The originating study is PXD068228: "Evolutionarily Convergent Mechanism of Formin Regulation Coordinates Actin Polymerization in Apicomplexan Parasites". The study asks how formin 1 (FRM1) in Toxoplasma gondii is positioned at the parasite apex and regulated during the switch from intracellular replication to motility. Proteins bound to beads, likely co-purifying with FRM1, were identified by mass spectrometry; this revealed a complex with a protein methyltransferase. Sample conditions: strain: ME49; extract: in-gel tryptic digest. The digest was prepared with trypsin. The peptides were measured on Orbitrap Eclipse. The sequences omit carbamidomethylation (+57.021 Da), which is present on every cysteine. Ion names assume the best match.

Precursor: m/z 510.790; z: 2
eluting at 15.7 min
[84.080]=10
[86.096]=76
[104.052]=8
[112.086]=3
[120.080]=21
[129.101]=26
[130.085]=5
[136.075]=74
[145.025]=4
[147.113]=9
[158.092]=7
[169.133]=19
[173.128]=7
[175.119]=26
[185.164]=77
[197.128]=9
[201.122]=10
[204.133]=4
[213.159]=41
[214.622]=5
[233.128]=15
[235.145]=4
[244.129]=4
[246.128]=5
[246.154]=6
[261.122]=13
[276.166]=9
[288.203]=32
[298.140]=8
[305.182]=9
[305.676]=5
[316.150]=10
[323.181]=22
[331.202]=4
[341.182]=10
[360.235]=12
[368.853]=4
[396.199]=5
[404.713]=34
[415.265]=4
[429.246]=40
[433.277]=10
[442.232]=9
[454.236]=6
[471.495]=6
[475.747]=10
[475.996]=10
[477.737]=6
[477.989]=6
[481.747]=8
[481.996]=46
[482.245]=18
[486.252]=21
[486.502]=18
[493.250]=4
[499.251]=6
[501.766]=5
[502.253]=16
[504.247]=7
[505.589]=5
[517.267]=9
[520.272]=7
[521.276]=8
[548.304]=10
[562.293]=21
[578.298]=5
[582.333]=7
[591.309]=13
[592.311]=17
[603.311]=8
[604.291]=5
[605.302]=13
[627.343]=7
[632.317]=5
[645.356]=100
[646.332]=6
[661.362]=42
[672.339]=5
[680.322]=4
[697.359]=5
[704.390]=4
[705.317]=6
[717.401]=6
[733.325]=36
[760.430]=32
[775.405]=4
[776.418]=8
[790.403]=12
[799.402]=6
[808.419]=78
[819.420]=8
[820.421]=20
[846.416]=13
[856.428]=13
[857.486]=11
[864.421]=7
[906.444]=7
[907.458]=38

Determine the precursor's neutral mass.
1019.565 Da, from (m/z − 1.00728) × 2.

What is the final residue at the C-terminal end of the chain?
Lysine, i.e. K.

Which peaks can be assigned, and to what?
y1: 147.113
y2: 204.133
y3: 305.182
y4: 433.277
y5: 548.304
y6: 645.356
y6++: 323.181
y7: 808.419
y7++: 404.713
b2: 213.159
y1-H2O: 129.101
y1-NH3: 130.085
y4-H2O: 415.265
y6-H2O: 627.343
y7-H2O: 790.403
y7-NH3++: 396.199
a2: 185.164
int PDK: 341.182
int PDKT: 442.232
int PDKTG: 499.251
int YPDK: 504.247
imm K-NH3: 84.080
imm L/I: 86.096
imm Y: 136.075

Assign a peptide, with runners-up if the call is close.
LVYPDKTGK
Est. probability: 0.99
Probable co-eluting peptide: ISDIAGSTQK, charge 2, m/z 510.27; its peaks: b2 201.122, b3 316.150, y5 520.272, y6 591.309, y7 704.390, y8 819.420